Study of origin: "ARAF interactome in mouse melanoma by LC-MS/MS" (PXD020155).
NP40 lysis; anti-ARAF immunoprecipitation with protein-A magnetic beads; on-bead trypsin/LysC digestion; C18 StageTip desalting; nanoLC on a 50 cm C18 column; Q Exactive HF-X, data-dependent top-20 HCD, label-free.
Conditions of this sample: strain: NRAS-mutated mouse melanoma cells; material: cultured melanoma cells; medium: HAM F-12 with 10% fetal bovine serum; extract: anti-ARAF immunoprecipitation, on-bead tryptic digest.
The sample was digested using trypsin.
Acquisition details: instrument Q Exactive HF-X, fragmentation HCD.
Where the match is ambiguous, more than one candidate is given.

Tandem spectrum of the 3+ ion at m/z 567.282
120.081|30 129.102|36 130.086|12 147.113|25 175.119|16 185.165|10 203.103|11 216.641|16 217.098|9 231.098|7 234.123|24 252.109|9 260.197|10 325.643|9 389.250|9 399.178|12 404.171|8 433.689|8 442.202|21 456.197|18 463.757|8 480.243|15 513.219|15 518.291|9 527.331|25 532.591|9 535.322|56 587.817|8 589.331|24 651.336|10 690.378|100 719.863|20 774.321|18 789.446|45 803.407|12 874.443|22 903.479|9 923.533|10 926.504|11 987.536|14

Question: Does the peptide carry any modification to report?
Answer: None to report.

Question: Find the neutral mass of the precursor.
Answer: That works out to 1698.824 Da: (m/z − 1.00728) × 3.

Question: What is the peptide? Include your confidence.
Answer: NFHNNFHVTAETLR (99%)

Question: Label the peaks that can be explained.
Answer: 175.119 y1 | 389.250 y3 | 518.291 y4 | 589.331 y5 | 690.378 y6 | 789.446 y7 | 926.504 y8 | 463.757 y8^2 | 651.336 y11^2 | 719.863 y12^2 | 480.243 y12^3 | 399.178 b3 | 513.219 b4 | 456.197 b7^2 | 234.123 a2 | 203.103 int(ET-28) | 231.098 int(ET) | 252.109 int(HN) | 120.081 Imm-F